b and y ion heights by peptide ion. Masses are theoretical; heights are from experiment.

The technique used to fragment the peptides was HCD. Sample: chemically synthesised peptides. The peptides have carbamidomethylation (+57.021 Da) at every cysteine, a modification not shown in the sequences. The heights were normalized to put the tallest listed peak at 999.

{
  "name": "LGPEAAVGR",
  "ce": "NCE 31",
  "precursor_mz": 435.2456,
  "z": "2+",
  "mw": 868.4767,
  "mz_values": [171.113,175.119,232.140,331.209,350.193,378.704,397.208,402.246,468.245,473.283,602.326,699.378,756.400],
  "intensity_values": [60,50,100,150,999,100,10,390,20,979,669,260,460],
  "annotation": ["b2","y1","y2","y3","y7 2+","y8 2+","b4","y4","b5","y5","y6","y7","y8"]
}

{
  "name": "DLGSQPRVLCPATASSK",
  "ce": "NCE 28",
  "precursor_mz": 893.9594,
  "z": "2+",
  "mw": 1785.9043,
  "mz_values": [147.113,229.118,234.145,286.140,321.177,373.172,392.214,493.262,501.230,563.787,564.299,612.314,643.848,647.832,661.352,698.356,707.877,733.875,751.393,754.384,777.391,779.904,821.382,836.446,853.453,934.466,966.537,1033.535,1126.567,1286.688,1294.657,1395.705,1466.742,1553.774,1640.806],
  "intensity_values": [100,30,250,50,320,30,230,160,20,30,30,20,100,50,350,120,50,50,50,30,80,160,150,999,50,30,200,30,480,100,140,110,190,120,60],
  "annotation": ["y1","b2","y2","b3","y3","b4","y4","y5","b5","b10 2+","y6","b11 2+","y12 2+","b12 2+","y7","b13 2+","y13 2+","b14 2+","y14 2+","b7","b15 2+","y15 2+","y8","y16 2+","b8","y9","b9","y10","b10","y12","b12","b13","b14","b15","b16"]
}

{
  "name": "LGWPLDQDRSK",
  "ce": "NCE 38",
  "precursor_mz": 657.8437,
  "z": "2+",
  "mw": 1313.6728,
  "mz_values": [147.113,171.113,234.145,357.192,390.246,431.225,454.245,479.751,633.331,748.358,861.442,958.495,1144.575,1201.596],
  "intensity_values": [100,40,20,50,200,40,40,400,370,410,330,999,10,20],
  "annotation": ["y1","b2","y2","b3","y3","y7 2+","b4","y8 2+","y5","y6","y7","y8","y9","y10"]
}

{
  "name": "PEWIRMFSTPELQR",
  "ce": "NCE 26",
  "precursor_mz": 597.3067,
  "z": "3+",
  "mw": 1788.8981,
  "mz_values": [175.119,227.103,321.682,341.687,372.206,407.207,413.182,416.262,480.742,524.258,545.304,574.781,632.827,642.357,689.369,743.405,782.409,813.408,830.437,846.930,1047.508,1148.556],
  "intensity_values": [36,291,291,36,36,18,54,54,73,73,36,73,73,472,145,36,999,18,91,509,54,91],
  "annotation": ["y1","b2","y5 2+","b5 2+","y6 2+","b6 2+","b3","y3","b7 2+","b8 2+","y4","b9 2+","y10 2+","y5","y11 2+","y6","y12 2+","b6","y7","y13 2+","b8","b9"]
}

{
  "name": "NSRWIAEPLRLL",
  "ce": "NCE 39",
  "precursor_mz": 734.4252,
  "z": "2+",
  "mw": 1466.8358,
  "mz_values": [132.102,202.082,245.186,358.183,401.287,429.217,477.743,544.263,611.424,612.336,657.347,677.404,728.384,740.466,811.504,857.426,924.588,1067.563,1110.667],
  "intensity_values": [247,183,129,344,118,86,54,118,859,419,140,86,172,150,591,999,376,118,430],
  "annotation": ["y1","b2","y2","b3","y3","b7 2+","b8 2+","b4","y5","b10 2+","b5","y11 2+","b6","y6","y7","b7","y8","b9","y9"]
}

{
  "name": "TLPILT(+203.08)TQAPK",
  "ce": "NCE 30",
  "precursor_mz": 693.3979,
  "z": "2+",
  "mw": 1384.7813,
  "mz_values": [215.139,244.166,312.192,315.203,425.276,443.261,538.360,544.309,586.332,848.436,961.520,1074.604,1171.657],
  "intensity_values": [919,390,210,160,340,210,130,480,310,250,360,140,999],
  "annotation": ["b2","y2","b3","y3","b4","y4","b5","y5","y9 2+","y6","y7","y8","y9"]
}

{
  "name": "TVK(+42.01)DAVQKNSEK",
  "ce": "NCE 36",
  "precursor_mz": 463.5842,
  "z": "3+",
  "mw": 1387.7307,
  "mz_values": [147.113,201.123,276.155,303.166,363.187,367.196,371.229,416.730,452.248,477.230,486.256,509.762,557.293,594.815,605.325,644.349,733.384,832.452,903.489,1018.516,1188.622],
  "intensity_values": [709,450,170,90,420,50,80,120,250,949,140,230,170,909,999,80,749,450,629,599,20],
  "annotation": ["y1","b2","y2","y5 2+","y3","y6 2+","b3","y7 2+","y8 2+","y4","b4","y9 2+","b5","y10 2+","y5","y11 2+","y6","y7","y8","y9","y10"]
}

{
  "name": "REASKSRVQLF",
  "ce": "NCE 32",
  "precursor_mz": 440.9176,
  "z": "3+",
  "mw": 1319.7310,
  "mz_values": [166.086,279.170,286.151,357.188,408.228,444.220,457.762,521.791,572.315,578.333,662.398,749.430],
  "intensity_values": [360,60,40,80,100,100,80,999,20,270,20,100],
  "annotation": ["y1","y2","b2","b3","b7 2+","b4","b8 2+","b9 2+","b5","b10 2+","y5","y6"]
}

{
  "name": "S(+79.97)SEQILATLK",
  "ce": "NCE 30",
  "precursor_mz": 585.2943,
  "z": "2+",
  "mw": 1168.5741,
  "mz_values": [147.113,260.197,361.245,384.080,432.282,512.139,545.366,658.450,786.508,915.551,1002.583],
  "intensity_values": [180,110,140,40,220,30,320,330,999,70,50],
  "annotation": ["y1","y2","y3","b3","y4","b4","y5","y6","y7","y8","y9"]
}

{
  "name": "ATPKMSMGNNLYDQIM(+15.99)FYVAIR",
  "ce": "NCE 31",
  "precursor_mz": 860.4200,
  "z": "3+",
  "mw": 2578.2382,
  "mz_values": [173.092,175.119,288.203,359.240,458.309,516.734,529.280,573.276,621.372,712.321,747.353,768.440,915.476,918.417,1028.560,1032.460,1145.544,1156.618,1271.645,1434.709],
  "intensity_values": [362,811,290,637,478,203,116,203,695,130,275,912,999,246,405,622,246,188,579,405],
  "annotation": ["b2","y1","y2","y3","y4","b10 2+","b5","b11 2+","y5","b13 2+","b7","y6","y7","b9","y8","b10","b11","y9","y10","y11"]
}